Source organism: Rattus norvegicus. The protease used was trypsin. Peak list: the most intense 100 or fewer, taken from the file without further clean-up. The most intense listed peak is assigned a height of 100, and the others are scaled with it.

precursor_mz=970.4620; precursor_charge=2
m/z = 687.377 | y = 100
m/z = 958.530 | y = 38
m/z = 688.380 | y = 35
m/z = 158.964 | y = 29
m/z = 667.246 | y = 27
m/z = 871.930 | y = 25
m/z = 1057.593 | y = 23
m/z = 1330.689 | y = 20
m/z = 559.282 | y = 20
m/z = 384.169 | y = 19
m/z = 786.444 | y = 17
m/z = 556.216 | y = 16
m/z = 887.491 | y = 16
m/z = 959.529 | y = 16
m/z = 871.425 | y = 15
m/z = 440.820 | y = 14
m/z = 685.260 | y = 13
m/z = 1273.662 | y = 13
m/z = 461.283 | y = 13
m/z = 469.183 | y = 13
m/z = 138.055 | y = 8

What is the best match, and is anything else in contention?
[Gln->pyro-Glu]-QSPGPC[Carbamidomethyl]GSEVATVPETGRK
Estimated confidence: 0.99

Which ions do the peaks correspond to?
687.38 -> y6; 958.53 -> y9; 688.38 -> y6 isotope; 667.25 -> b7; 871.93 -> y17^2+ isotope; 1057.59 -> y10; 1330.69 -> y13; 786.44 -> y7; 556.22 -> PGPC[Carbamidomethyl]GS internal; 887.49 -> y8; 959.53 -> y9 isotope; 871.43 -> y17^2+; 1273.66 -> y12; 461.28 -> y4; 469.18 -> PGPC[Carbamidomethyl]G internal

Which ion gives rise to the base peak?
Peak at m/z 687.377, assigned y6: the last 6 residues (PETGRK), charge 1+.

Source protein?
Alpha-1-inhibitor 3 (A1i3, P14046), residues 881 to 899 (shared; other genes: 1).

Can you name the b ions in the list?
b7.